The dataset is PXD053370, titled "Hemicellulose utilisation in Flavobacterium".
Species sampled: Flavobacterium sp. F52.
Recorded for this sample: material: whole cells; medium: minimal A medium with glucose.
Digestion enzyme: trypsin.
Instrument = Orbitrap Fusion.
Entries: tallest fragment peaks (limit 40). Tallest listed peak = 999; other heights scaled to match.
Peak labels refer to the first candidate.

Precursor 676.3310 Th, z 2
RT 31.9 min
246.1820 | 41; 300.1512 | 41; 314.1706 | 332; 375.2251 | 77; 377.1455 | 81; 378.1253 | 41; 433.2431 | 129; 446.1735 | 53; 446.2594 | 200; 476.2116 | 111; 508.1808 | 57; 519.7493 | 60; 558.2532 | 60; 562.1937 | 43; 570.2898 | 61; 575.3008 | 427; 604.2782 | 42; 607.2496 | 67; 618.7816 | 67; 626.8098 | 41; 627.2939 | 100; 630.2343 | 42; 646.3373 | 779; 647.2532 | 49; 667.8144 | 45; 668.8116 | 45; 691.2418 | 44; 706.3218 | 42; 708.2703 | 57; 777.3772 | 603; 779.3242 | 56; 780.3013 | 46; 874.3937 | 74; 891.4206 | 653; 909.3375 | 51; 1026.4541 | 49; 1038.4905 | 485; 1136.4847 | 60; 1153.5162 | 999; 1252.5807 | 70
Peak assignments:
y2: 246.1820
y3: 375.2251
y4: 446.2594
y5: 575.3008
y6: 646.3373
y7: 777.3772
y8: 891.4206
y9: 1038.4905
y9^2+: 519.7493
y10: 1153.5162
y11: 1252.5807
b3: 314.1706
b6: 706.3218
y8-17: 874.3937
y10-17: 1136.4847
b5-17: 558.2532
precursor-17^2+: 667.8144
internal DFN: 377.1455
internal VDFN: 476.2116
internal DFNM: 508.1808
Peptide candidates: {"VVDFNMAEAEVK": "99%"}
PTMs: none | Formula: C59H94N14O20S | Calculated mass: 1350.6490 Da | Precursor mass error: -1.1 ppm | Intensity explained: 82% | Bond coverage: 10 of 11